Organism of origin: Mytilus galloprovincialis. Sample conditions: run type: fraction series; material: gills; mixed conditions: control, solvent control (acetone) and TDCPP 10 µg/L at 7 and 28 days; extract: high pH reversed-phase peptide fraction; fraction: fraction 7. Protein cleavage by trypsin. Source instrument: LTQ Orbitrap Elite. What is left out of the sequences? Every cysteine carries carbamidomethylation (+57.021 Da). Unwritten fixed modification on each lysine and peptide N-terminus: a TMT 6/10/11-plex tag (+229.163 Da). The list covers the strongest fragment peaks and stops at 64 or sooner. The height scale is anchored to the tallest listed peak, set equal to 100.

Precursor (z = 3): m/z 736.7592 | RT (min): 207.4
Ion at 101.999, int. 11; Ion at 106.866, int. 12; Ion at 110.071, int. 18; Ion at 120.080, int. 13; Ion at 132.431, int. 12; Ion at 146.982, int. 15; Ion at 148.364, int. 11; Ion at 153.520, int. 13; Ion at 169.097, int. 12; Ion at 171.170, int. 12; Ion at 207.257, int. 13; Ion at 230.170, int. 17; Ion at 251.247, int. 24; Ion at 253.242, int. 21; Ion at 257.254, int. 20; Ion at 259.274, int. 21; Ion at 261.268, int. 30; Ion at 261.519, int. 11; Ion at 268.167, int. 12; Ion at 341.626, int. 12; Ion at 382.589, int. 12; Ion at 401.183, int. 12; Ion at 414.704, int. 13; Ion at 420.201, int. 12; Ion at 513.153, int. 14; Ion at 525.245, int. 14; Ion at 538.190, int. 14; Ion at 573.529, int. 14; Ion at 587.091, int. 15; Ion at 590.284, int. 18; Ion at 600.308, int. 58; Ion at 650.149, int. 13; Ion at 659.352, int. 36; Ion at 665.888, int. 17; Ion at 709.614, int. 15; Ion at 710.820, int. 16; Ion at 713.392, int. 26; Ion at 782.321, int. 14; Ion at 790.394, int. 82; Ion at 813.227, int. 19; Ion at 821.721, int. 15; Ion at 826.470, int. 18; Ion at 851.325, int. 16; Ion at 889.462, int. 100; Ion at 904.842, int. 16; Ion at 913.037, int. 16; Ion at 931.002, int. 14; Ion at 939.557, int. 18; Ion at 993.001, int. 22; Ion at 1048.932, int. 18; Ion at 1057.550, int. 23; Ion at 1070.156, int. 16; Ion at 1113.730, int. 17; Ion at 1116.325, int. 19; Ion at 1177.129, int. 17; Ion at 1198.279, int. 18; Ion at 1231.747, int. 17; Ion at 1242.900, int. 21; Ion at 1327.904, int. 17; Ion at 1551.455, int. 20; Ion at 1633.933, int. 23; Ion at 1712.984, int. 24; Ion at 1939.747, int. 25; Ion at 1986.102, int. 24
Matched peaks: y6 (600.308) | y7 (713.392) | y8 (826.470) | y9 (939.557) | b4 (659.352) | b5 (790.394) | b6 (889.462) | b8 (1057.550) | internal VPA (268.167) | tag ion (230.170)
Best candidate: EQTAMVPAVILLIPSPSGR, probable
Monoisotopic mass: 2207.2551 Da; Precursor error: +0.3 ppm; Bonds covered: 8 of 18; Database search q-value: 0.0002; Species: Mytilus galloprovincialis; Observed mass: 2207.256 Da; Order not shown by the fragments: E1-A4, P7-A8, V9-I10, P14-R19